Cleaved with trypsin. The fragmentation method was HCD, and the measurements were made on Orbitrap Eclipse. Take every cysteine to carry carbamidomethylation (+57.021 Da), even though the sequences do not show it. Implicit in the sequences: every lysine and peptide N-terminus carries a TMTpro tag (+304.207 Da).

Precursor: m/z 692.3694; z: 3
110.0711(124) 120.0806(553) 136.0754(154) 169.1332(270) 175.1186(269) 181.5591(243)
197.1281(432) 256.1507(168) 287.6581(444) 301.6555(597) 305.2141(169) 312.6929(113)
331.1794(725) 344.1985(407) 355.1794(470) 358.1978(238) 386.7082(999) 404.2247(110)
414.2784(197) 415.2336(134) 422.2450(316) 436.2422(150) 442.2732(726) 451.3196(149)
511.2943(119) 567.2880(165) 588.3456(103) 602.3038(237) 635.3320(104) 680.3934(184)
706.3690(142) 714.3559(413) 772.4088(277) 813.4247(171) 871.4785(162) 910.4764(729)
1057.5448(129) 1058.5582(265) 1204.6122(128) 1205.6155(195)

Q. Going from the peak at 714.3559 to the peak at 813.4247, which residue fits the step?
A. The step is 99.0688; valine (V) has residue mass 99.0684 and matches it.

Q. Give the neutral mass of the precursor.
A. 2074.086 Da, found by subtracting 1.00728 from the m/z and multiplying the difference by 3.

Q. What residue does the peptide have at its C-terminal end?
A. R, arginine.

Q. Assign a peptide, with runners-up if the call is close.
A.
* HCLGVFFPVFAYASR (98%)

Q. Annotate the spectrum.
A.
* 110.0711 = imm(H)
* 120.0806 = imm(F)
* 136.0754 = imm(Y)
* 169.1332 = internal PV-CO
* 175.1186 = y1
* 197.1281 = internal PV
* 301.6555 = b2^2+
* 305.2141 = cleaved tag
* 344.1985 = internal FPV
* 358.1978 = b3^2+
* 386.7082 = b4^2+
* 414.2784 = a1
* 415.2336 = internal PVFA
* 436.2422 = b5^2+
* 442.2732 = b1
* 567.2880 = y5
* 602.3038 = b2
* 714.3559 = y6
* 772.4088 = b4
* 813.4247 = y7
* 871.4785 = b5
* 910.4764 = y8
* 1057.5448 = y9
* 1204.6122 = y10

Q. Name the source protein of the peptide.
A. Condensin complex subunit 3 (NCAPG, Q9BPX3), residues 750 to 764.